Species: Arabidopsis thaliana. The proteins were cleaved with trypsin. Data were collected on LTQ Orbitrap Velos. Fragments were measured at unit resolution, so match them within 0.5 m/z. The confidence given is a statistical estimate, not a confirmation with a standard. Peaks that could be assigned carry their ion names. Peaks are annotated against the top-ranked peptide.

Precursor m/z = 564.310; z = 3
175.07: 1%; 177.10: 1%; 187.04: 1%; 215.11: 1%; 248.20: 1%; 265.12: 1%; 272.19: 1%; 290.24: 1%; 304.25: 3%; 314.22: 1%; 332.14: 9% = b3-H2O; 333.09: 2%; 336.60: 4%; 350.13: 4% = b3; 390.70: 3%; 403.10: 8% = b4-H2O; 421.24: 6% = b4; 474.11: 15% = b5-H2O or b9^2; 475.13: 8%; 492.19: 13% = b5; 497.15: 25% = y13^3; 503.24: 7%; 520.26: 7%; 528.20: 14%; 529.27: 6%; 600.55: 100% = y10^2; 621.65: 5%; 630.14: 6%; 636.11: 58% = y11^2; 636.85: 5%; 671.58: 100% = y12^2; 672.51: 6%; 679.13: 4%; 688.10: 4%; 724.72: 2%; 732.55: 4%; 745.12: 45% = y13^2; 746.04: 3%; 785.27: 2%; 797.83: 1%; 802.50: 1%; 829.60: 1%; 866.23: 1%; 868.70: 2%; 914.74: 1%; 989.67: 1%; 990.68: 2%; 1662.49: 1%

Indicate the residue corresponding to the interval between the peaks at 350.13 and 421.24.
The gap comes to 71.11. The residue that fits is alanine (A), residue mass 71.04.

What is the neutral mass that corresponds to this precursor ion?
The calculation (m/z − 1.00728) × 3 returns 1689.908 Da.

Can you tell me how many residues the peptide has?
15 residues in total.

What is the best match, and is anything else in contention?
#1 DSFAAPLPFSEILKR | confident

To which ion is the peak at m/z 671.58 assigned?
Peak m/z 671.58 -> y12^2: the last 12 residues (AAPLPFSEILKR), charge 2+.